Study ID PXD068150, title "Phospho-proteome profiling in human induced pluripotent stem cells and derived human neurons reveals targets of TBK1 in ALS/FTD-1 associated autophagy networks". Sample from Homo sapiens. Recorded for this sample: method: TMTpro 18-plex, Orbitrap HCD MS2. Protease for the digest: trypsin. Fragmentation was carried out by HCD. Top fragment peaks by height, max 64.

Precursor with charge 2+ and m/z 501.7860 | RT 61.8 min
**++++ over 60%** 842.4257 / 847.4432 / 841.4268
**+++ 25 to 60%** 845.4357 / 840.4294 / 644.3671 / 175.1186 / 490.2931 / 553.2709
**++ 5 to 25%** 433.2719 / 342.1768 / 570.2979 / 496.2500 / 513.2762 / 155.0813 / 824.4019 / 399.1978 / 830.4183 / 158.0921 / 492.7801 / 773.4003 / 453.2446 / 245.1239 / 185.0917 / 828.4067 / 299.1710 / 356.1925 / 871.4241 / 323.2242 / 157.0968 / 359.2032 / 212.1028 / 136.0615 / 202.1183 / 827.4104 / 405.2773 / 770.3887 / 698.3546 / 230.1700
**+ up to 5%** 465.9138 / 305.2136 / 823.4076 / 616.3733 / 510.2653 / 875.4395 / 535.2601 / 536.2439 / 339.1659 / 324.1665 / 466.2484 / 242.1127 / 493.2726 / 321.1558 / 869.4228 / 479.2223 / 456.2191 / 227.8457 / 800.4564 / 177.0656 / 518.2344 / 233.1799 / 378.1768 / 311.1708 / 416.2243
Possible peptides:
- (+304.21)-QGPGPSR	near certain
Mass error: -0.4 ppm | Intensity explained: 37% | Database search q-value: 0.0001 | Protein: Keratin, type I cytoskeletal 19 (KRT19, P08727) | Protein's organism: Homo sapiens | Measured neutral mass: 1001.557 Da | Order not shown by the fragments: P5-S6
Fragment matches: 644.37 (b4) | 175.12 (y1) | 490.29 (b2) | 553.27 (y6-NH3) | 433.27 (b1) | 342.18 (y3-NH3) | 570.30 (y6) | 496.25 (y5-NH3) | 513.28 (y5) | 399.20 (y4-NH3) | 158.09 (y1-NH3) | 492.78 (precursor-H2O++) | 245.12 (y2-NH3) | 359.20 (y3) | 212.10 (int GPG) | 405.28 (a1) | 305.21 (cleaved tag) | 616.37 (a4) | 339.17 (int PGPS) | 242.11 (int GPS) | 493.27 (precursor-NH3++) | 416.22 (y4)